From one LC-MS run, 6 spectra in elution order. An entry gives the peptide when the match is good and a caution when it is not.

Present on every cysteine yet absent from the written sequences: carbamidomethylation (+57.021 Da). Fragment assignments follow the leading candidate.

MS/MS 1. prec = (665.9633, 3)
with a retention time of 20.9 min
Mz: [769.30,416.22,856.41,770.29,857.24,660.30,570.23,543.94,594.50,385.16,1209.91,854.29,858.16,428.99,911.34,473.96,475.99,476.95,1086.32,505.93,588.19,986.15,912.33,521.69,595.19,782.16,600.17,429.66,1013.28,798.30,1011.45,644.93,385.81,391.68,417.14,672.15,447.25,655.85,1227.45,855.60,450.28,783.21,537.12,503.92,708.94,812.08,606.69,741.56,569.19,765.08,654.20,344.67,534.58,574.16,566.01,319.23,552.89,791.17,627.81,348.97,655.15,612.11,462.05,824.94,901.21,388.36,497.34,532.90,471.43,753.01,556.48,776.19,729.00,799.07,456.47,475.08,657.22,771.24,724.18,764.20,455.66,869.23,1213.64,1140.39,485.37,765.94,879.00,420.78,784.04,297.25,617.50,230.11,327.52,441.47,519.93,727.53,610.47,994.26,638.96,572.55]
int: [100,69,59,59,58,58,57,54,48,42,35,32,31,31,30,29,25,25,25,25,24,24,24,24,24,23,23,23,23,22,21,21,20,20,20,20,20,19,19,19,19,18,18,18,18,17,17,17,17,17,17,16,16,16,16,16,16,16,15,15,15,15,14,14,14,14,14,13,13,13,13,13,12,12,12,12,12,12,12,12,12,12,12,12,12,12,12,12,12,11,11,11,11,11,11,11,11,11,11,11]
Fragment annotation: 319.23 -> y3, 416.22 -> y4, 769.30 -> y7, 385.16 -> y7 2+, 856.41 -> y8, 1086.32 -> y10, 543.94 -> y10 2+, 566.01 -> b5, 782.16 -> b7, 391.68 -> b7 2+, 455.66 -> b8 2+, 1011.45 -> b9, 1140.39 -> b10, 1227.45 -> b11, 911.34 -> b17 2+, 672.15 -> y6 or y12 2+, 764.20 -> b7-H2O or y14-H2O 2+, 660.30 -> parent-H2O 3+, 417.14 -> y4 13C, 770.29 -> y7 13C
Interpretation: AQHNDSEQTQ[+0.9840]SPQQPGSR - moderate; AQHN[+0.9840]DSEQTQSPQQPGSR - very weak; AQ[+0.9840]HNDSEQTQSPQQPGSR - very weak
Too few site-determining ions to place the modification firmly.

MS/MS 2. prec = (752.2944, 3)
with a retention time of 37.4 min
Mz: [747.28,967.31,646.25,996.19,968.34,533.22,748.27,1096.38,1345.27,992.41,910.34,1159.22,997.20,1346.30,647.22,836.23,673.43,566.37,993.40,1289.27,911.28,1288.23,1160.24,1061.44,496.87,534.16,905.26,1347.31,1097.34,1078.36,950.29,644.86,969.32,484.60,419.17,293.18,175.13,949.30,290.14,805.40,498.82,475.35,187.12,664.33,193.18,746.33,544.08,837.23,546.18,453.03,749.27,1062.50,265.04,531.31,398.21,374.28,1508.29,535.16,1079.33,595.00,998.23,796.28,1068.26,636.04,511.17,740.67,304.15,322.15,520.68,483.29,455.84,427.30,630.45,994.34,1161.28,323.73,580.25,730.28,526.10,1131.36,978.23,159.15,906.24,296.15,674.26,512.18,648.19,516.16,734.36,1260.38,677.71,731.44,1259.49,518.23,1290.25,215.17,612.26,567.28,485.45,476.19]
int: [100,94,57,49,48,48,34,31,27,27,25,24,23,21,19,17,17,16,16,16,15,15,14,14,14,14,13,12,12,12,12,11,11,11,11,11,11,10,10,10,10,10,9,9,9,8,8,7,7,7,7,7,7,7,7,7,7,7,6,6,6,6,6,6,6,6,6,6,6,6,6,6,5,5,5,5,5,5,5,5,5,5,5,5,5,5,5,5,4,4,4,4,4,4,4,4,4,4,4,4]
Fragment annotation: no ion series assigned
Interpretation: no peptide assigned

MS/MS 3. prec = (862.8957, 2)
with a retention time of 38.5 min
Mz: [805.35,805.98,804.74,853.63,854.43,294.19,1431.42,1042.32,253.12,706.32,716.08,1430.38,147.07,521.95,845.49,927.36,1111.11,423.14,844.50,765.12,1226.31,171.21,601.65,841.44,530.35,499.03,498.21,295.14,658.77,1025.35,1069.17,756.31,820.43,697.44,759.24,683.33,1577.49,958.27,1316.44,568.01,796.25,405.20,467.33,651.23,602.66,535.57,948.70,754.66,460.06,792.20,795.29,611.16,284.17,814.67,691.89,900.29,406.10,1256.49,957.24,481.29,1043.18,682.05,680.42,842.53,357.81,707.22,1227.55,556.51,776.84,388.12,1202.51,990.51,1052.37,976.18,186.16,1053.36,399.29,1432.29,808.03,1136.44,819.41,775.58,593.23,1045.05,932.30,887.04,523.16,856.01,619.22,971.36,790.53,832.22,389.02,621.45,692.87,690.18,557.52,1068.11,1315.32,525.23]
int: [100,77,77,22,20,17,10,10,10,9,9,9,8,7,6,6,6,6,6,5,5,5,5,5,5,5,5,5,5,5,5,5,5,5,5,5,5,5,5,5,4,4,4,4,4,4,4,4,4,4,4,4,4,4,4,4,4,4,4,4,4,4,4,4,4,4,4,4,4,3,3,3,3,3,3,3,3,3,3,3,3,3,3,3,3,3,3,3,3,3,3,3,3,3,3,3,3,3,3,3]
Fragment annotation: 147.07 -> y1, 294.19 -> y2, 423.14 -> y3, 1226.31 -> y11, 805.35 -> y14 2+, 498.21 -> b4, 900.29 -> b8, 971.36 -> b9, 1202.51 -> b11, 1430.38 -> b13, 716.08 -> b13 2+, 1577.49 -> b14, 795.29 -> b7-H2O, 1042.32 -> y9 or b10
Interpretation: DPERPSMSAACVEFK selected as M+1 - very strong
Calculated monoisotopic mass: 1722.7705 Da | Share of listed intensity explained: 26% | Order not shown by the fragments: P2-R4, P5-S8, A10-C11

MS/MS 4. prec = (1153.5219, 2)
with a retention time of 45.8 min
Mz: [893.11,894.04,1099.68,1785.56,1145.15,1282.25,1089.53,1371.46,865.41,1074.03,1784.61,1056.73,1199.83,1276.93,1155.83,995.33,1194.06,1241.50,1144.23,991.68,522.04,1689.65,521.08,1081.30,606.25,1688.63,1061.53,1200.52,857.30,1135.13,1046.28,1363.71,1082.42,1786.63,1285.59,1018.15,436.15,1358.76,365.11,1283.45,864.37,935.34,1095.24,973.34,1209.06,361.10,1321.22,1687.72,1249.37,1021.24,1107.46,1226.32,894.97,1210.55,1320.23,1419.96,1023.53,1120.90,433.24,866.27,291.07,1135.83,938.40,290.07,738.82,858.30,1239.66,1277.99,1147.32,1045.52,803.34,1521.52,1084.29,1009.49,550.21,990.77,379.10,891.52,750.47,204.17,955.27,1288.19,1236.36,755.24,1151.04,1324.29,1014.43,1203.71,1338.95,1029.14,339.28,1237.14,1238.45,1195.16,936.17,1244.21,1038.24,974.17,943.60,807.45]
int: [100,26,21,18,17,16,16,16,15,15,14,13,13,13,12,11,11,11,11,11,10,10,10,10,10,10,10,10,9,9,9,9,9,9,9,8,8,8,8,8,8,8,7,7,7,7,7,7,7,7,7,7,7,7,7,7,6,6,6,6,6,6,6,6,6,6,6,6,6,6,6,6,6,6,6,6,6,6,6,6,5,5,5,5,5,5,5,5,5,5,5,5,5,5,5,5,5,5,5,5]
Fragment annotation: 365.11 -> y3, 436.15 -> y4, 606.25 -> y6, 891.52 -> y9, 1687.72 -> y17, 1784.61 -> y18, 893.11 -> y18 2+, 290.07 -> b2, 361.10 -> b3, 521.08 -> b4, 935.34 -> b8, 1249.37 -> a12, 1144.23 -> parent-H2O 2+, 936.17 -> b8 13C, 1785.56 -> y18 13C
Interpretation: CEACPPGYSGPTHEGVGLAFAK selected as M+1 - very strong
Calculated monoisotopic mass: 2304.0303 Da | Share of listed intensity explained: 24% | Order not shown by the fragments: C1-E2, P6-Y8, S9-H13, E14-V16, G17-L18, F20-K22

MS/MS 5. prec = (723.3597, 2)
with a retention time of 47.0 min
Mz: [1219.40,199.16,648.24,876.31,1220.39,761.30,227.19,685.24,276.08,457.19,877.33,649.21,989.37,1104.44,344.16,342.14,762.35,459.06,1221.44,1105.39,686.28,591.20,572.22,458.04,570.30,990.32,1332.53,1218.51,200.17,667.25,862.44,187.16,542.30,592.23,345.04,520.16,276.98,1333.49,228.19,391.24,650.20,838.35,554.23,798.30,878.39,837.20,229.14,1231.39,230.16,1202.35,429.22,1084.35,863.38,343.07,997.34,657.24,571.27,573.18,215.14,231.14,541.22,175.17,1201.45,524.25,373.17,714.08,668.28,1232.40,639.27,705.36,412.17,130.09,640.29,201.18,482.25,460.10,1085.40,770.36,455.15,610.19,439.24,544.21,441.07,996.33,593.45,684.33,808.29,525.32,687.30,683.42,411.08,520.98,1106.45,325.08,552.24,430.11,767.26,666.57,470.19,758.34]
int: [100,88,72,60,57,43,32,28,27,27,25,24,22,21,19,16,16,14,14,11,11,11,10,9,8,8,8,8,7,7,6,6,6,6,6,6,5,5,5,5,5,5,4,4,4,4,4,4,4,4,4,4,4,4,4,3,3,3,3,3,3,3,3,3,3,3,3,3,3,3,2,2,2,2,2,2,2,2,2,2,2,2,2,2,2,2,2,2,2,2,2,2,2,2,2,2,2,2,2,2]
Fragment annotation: 175.17 -> y1, 276.08 -> y2, 391.24 -> y3, 520.16 -> y4, 591.20 -> y5, 648.24 -> y6, 761.30 -> y7, 876.31 -> y8, 989.37 -> y9, 1104.44 -> y10, 1219.40 -> y11, 610.19 -> y11 2+, 1332.53 -> y12, 227.19 -> b2, 342.14 -> b3, 457.19 -> b4, 570.30 -> b5, 685.24 -> b6, 798.30 -> b7, 373.17 -> y3-H2O, 1201.45 -> y11-H2O, 439.24 -> b4-H2O, 552.24 -> b5-H2O, 667.25 -> b6-H2O, 838.35 -> b8-NH3, 199.16 -> a2, 429.22 -> a4, 542.30 -> a5, 657.24 -> a6, 770.36 -> a7, 458.04 -> b4 13C, 520.98 -> y4 13C, 571.27 -> b5 13C, 649.21 -> y6 13C, 686.28 -> b6 13C, 762.35 -> y7 13C, 877.33 -> y8 13C, 990.32 -> y9 13C, 1105.39 -> y10 13C, 1220.39 -> y11 13C, 1333.49 -> y12 13C
Interpretation: IIDN[+0.9840]LDIGAEDTR - very strong
Calculated monoisotopic mass: 1444.7046 Da | Share of listed intensity explained: 77% | Order not shown by the fragments: none

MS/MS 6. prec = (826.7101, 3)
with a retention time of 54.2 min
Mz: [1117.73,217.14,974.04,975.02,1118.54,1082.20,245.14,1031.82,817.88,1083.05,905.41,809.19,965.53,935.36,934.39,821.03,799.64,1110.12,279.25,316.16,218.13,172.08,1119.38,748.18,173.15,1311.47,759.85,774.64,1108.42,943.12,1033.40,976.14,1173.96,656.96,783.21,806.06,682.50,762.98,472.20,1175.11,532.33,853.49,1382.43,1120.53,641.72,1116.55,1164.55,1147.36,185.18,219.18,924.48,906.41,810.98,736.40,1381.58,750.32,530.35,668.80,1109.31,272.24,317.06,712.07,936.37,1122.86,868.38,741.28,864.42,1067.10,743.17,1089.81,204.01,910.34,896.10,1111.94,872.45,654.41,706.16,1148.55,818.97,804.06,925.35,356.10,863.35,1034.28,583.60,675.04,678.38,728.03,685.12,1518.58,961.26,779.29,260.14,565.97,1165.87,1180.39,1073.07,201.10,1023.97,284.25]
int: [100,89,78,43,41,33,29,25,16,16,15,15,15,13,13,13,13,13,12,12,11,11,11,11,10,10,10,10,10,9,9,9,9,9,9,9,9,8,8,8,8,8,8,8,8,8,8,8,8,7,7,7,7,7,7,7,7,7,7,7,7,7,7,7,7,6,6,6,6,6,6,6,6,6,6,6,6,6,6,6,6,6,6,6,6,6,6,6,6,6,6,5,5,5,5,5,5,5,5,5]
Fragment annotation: 185.18 -> y1, 272.24 -> y2, 472.20 -> y4, 748.18 -> y6, 863.35 -> y7, 934.39 -> y8, 1033.40 -> y9, 1381.58 -> y12, 1518.58 -> y13, 759.85 -> y13 2+, 974.04 -> y17 2+, 1031.82 -> y18 2+, 1082.20 -> y19 2+, 1117.73 -> y20 2+, 1173.96 -> y21 2+, 783.21 -> y21 3+, 245.14 -> b2, 316.16 -> b3, 532.33 -> b5, 1108.42 -> y20-H2O 2+, 217.14 -> a2, 821.03 -> parent-H2O 3+, 1034.28 -> y9 13C
Interpretation: MIATDPDDTHAYNVADFESLSR[+10.0083] - very strong
Calculated monoisotopic mass: 2477.1044 Da | Share of listed intensity explained: 43% | Order not shown by the fragments: P6-T9, A11-N13, F17-E18, S19-L20

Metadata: The sample under study is from Sus scrofa domesticus. Sample details: material: articular cartilage explant; medium: SILAC DMEM with 10% dialyzed FBS, heavy arginine and lysine. Proteins were proteolysed with trypsin. Fragmentation: HCD; instrument: Orbitrap Fusion Lumos. Fragments were measured at unit resolution, so match them within 0.5 m/z.